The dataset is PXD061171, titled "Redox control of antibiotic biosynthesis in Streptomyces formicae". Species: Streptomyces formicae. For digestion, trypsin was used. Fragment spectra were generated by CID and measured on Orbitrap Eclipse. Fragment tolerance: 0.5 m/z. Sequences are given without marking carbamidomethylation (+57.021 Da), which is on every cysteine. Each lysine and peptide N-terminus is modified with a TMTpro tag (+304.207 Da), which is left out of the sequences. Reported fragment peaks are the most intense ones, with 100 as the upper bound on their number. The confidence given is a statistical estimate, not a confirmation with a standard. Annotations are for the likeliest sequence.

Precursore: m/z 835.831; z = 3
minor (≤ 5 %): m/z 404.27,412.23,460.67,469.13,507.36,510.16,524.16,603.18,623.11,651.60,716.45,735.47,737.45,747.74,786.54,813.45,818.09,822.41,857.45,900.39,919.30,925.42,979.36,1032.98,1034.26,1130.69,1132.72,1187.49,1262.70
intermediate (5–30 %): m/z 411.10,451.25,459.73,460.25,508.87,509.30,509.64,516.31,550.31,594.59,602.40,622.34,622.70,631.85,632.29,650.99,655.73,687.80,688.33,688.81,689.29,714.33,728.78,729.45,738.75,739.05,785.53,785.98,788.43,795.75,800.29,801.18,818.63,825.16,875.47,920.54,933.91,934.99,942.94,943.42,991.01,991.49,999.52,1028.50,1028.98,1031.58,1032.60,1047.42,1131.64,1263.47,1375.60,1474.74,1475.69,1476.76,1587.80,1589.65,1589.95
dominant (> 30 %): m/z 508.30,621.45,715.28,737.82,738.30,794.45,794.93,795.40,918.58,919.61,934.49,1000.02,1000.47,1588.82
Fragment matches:
b1 404.27
y1 451.25
y6++ 459.73
y2 508.30
y7++ 516.31
b3 602.40
y3 621.45
y3 iso1 622.34
b11++ 631.85
y10++ 650.99
b12++ 688.33
b13-H2O++ 728.78
b13++ 738.30
b5 788.43
b14++ 794.93
b6-H2O 857.45
b6 875.47
y6 918.58
b17-H2O++ 933.91
b17++ 942.94
b18++ 1000.02
b19++ 1028.50
y7 1031.58
y8 1130.69
b11 1262.70
b12 1375.60
b13 1474.74
b14 1587.80
Top hit: VVVDASN[+0.9840]GSAGLVLPSLLGK
Reliability: very high
Modified residues: deamidation on N7
Formula: C100[13C]14H195N23[15N]4O34
Bond coverage: 12 of 19
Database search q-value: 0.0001
Protein: Mannose-1-phosphate guanylyltransferase / Phosphomannomutase (KY5_1117c, A0A291Q3S1)
Location: 553-572
Observed mass: 2504.471 Da